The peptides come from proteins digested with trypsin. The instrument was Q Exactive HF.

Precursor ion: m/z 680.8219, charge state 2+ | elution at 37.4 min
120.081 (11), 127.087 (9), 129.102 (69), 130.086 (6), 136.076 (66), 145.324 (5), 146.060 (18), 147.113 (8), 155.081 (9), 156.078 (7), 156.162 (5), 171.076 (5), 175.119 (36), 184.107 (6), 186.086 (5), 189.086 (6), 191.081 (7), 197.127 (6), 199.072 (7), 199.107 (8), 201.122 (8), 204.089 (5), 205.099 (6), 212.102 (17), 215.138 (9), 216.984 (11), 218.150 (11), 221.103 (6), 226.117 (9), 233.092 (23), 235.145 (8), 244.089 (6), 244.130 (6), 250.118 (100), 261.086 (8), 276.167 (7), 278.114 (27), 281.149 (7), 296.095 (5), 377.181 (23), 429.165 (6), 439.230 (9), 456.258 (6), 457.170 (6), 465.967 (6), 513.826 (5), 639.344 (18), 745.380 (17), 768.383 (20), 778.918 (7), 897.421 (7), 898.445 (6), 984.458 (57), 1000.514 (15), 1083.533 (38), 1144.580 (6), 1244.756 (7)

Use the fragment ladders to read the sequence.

At charge 2+, a precursor m/z of 680.8219 gives a neutral mass of 1359.629 Da.

The y series is read from the C-terminus and starts from water plus a proton (19.018):
y1 175.119: +156.101 = R
y2 276.167: +101.048 = T
y3 439.230: +163.063 = Y
y5 639.344: +200.114 = maybe L/I + S, or T + V; order not shown
y6 768.383: +129.039 = E
y7 897.421: +129.038 = E
y8 984.458: +87.037 = S
y9 1083.533: +99.075 = V
The whole peptide (MH+) lies 277.10 above the last y ion, matching maybe N + Y; order not shown

b fragments, read from the N-terminus, starting with one proton (1.007):
b2 278.114: +277.107 = maybe N + Y; order not shown
b3 377.181: +99.067 = V

Reading, N- to C-terminus: [277.107]VSEE[200.114]YTR (unresolved stretches are given as masses).

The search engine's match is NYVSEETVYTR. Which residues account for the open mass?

277.107 = NY (calculated 277.106)
200.114 = TV (calculated 200.116)
Total: 1359.631 Da calculated, 1359.629 Da from the precursor.

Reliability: confident, 99%
Fragment assignments:
  136.076 immonium Y
  175.119 y1
  201.122 internal TV
  250.118 a2
  261.086 b2-NH3
  276.167 y2
  278.114 b2
  377.181 b3
  439.230 y3
  639.344 y5
  768.383 y6
  897.421 y7
  984.458 y8
  1083.533 y9